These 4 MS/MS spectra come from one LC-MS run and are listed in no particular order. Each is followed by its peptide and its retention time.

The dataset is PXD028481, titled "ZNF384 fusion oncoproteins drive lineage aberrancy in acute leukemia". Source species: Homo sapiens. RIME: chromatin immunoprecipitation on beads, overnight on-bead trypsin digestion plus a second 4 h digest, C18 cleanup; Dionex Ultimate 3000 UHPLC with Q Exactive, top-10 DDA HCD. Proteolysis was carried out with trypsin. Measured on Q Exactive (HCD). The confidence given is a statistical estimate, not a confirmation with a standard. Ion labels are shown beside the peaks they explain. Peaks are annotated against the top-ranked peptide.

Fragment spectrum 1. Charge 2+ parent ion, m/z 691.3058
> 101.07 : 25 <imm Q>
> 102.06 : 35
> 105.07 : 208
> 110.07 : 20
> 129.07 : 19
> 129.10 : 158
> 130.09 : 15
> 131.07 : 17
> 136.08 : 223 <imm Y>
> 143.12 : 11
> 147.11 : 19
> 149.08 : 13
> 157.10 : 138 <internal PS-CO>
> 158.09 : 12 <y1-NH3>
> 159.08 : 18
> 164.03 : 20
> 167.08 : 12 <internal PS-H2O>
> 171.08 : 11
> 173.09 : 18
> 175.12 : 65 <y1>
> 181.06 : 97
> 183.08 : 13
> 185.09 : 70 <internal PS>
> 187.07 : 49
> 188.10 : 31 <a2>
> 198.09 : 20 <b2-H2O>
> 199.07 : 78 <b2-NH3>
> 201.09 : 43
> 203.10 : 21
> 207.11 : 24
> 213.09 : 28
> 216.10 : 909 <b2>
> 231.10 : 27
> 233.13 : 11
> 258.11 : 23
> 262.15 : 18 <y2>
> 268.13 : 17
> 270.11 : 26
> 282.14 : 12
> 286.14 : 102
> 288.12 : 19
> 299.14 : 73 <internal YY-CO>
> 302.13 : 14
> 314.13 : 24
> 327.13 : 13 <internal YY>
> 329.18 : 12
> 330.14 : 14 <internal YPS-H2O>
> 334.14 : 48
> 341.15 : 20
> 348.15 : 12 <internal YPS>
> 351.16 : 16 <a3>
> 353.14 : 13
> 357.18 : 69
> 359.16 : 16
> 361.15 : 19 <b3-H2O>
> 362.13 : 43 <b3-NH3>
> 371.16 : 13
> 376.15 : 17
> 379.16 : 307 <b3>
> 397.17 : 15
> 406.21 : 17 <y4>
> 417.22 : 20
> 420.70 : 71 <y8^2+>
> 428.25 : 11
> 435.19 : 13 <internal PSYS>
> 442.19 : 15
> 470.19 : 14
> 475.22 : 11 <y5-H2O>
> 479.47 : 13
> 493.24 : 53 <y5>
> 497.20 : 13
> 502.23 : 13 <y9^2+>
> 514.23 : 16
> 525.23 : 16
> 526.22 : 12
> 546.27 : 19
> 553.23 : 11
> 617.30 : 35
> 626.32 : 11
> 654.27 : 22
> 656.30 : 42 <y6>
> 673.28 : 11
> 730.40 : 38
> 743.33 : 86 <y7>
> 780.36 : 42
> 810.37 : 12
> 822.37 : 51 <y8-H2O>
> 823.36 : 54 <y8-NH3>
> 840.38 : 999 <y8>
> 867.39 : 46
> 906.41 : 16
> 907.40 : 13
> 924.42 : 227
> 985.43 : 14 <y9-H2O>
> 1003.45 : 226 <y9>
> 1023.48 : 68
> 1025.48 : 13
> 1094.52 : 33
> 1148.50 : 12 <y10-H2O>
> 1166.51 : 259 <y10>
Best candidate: SQYYPSYSGSSR
Reliability: 99%
Eluted at 35.1 min

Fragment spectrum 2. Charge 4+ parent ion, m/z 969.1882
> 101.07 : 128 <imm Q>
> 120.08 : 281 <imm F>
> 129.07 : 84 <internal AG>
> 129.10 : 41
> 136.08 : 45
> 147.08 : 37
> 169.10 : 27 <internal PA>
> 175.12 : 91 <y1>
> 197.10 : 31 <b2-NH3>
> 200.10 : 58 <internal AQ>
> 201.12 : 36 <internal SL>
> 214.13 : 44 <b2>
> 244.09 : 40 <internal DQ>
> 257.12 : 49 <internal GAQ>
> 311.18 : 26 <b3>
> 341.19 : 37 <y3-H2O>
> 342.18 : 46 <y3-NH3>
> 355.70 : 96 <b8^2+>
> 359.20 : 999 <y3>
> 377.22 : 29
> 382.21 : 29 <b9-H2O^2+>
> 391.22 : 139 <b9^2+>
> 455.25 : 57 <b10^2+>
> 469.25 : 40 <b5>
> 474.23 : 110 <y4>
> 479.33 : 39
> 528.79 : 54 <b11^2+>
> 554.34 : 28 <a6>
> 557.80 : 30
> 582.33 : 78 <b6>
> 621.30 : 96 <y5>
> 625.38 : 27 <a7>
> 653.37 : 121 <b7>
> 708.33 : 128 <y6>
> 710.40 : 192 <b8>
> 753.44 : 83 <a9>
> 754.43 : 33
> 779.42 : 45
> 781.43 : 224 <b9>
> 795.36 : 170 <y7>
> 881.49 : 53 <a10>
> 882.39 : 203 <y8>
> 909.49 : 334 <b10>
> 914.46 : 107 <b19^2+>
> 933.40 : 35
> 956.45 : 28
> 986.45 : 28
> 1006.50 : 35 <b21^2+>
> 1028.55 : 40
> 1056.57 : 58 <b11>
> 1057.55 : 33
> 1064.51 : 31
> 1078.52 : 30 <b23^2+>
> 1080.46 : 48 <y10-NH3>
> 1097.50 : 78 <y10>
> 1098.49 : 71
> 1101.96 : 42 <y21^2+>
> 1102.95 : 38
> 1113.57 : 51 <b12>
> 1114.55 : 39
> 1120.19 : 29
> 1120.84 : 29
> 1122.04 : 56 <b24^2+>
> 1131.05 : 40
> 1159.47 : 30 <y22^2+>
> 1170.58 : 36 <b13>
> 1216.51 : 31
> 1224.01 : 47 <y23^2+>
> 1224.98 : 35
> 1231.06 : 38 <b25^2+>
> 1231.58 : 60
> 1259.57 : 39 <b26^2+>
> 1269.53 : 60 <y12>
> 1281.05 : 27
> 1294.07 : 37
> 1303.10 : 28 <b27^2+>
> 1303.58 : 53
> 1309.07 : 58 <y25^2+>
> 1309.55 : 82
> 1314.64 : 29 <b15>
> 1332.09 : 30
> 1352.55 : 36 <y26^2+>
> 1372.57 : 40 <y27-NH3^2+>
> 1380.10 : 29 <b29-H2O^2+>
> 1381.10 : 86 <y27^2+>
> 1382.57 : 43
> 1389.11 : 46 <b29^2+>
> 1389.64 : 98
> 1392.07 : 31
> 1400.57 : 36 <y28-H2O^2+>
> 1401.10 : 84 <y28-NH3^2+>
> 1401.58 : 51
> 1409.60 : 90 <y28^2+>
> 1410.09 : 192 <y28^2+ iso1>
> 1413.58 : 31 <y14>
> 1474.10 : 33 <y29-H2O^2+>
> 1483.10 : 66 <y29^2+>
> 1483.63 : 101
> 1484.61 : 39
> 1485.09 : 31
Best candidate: GRPASLAGAQFGGSGLEDRPSSGSW[+31.9898]GSGDQSSSSFDPSR
Reliability: 85%
Eluted at 52.6 min

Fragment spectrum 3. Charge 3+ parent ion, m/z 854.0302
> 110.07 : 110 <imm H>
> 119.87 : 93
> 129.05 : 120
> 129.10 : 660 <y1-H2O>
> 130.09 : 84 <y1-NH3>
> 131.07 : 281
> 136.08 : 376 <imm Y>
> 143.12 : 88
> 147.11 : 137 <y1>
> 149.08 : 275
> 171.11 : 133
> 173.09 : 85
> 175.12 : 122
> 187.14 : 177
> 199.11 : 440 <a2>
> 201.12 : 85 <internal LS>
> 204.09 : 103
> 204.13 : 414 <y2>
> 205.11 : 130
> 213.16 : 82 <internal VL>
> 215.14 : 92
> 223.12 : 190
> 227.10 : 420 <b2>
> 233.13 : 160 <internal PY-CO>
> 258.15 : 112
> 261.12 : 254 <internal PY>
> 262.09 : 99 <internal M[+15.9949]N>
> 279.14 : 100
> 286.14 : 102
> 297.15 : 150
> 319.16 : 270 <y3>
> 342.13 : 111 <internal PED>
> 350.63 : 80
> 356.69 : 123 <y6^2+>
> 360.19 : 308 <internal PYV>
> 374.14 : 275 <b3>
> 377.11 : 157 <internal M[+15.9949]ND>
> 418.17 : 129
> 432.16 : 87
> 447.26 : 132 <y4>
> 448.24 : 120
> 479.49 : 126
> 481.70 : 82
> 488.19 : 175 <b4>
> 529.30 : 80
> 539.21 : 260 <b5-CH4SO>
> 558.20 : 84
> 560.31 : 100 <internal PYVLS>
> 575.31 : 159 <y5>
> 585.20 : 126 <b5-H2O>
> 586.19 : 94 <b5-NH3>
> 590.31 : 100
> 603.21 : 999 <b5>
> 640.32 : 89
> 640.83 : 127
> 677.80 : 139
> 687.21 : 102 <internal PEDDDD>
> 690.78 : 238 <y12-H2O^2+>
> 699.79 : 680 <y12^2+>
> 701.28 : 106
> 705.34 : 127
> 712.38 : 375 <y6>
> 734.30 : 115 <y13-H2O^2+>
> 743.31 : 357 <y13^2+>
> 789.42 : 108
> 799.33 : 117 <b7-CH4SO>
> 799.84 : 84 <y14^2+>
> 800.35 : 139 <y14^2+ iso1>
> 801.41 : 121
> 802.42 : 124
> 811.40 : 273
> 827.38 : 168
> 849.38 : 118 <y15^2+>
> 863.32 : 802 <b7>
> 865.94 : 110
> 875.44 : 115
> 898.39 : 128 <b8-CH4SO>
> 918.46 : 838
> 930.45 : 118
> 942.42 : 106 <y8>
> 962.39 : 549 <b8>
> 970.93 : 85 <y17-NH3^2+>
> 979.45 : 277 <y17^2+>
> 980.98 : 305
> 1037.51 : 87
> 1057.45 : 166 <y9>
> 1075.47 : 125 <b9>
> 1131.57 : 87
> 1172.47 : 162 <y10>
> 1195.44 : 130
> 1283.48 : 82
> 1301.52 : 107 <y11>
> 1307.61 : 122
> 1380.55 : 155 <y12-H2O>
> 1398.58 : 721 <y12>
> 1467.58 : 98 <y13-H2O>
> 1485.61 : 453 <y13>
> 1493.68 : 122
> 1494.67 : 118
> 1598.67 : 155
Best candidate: PEM[+15.9949]NDPYVLSPEDDDDHQKDGK
Reliability: 99%
Eluted at 35.9 min

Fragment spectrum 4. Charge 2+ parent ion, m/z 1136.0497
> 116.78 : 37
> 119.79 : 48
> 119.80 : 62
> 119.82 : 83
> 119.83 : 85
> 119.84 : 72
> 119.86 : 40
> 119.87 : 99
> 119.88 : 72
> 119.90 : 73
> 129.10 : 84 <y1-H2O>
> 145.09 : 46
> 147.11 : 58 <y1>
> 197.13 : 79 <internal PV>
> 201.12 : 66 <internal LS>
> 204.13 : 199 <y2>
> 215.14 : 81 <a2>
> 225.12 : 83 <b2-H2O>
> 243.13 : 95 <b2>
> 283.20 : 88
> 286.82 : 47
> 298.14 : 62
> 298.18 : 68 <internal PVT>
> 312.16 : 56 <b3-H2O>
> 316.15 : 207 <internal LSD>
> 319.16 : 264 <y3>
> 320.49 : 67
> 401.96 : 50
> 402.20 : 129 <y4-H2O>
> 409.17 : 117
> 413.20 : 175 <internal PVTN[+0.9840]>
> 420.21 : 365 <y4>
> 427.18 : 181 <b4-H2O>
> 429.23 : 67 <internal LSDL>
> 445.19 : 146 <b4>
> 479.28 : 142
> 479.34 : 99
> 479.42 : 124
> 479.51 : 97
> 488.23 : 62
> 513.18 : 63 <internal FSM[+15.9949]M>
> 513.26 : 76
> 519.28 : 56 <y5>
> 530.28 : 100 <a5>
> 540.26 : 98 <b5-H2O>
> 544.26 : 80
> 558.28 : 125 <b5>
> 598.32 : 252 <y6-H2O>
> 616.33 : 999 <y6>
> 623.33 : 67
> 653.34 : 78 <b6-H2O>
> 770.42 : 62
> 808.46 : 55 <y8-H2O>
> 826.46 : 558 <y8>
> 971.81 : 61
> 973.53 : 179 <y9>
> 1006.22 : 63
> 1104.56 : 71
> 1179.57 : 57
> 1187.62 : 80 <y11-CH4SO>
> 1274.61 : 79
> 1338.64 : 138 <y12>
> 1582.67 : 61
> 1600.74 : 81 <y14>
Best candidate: ELSDLLDFSM[+15.9949]MFPLPVTN[+0.9840]GK
Reliability: 90%
Other candidates: ELSDLLDFSMM[+15.9949]FPLPVTN[+0.9840]GK 10%
Eluted at 102.4 min